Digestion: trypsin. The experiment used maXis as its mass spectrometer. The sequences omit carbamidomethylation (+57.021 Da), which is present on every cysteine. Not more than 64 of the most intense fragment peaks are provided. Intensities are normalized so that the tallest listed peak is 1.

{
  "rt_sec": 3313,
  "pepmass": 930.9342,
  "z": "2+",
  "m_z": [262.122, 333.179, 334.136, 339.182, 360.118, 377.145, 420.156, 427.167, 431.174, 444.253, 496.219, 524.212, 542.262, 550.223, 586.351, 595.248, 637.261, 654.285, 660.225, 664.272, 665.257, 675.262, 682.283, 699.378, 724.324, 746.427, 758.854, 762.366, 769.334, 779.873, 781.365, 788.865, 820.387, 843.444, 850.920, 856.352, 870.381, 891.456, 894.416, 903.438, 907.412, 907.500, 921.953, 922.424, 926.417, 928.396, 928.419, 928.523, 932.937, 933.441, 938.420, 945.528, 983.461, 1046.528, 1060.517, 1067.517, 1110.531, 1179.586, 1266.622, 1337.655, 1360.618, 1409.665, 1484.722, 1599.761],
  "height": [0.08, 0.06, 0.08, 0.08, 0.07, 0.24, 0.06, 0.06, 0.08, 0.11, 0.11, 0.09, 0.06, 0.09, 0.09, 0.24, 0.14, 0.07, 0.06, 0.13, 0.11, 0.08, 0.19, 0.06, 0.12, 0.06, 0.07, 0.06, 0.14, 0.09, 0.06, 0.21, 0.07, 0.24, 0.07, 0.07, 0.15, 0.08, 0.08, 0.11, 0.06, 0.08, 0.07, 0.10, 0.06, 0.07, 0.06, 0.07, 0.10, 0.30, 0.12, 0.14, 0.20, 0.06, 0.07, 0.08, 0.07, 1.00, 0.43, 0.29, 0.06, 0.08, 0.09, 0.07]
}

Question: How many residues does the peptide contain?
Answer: It has 17 residues.

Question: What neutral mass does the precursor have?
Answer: From (m/z − 1.00728) × 2 we get 1859.854 Da.

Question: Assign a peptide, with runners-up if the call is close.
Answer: FNDFASPVLTSSDFDAK
Estimated confidence: 0.99

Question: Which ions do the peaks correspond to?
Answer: b2 262.12, y3 333.18, DFA internal 334.14, b3-NH3 360.12, b3 377.15, a4 496.22, b4 524.21, b5 595.25, a6 654.29, b6-H2O 664.27, b6-NH3 665.26, b6 682.28, y7 769.33, y8 870.38, parent-NH3²⁺ 922.42, y9 983.46, y13 1337.66, y14 1484.72, y15 1599.76

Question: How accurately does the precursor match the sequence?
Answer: -2.1 ppm, based on a calculated m/z of 930.9362.

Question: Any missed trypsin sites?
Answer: Missed sites: 0.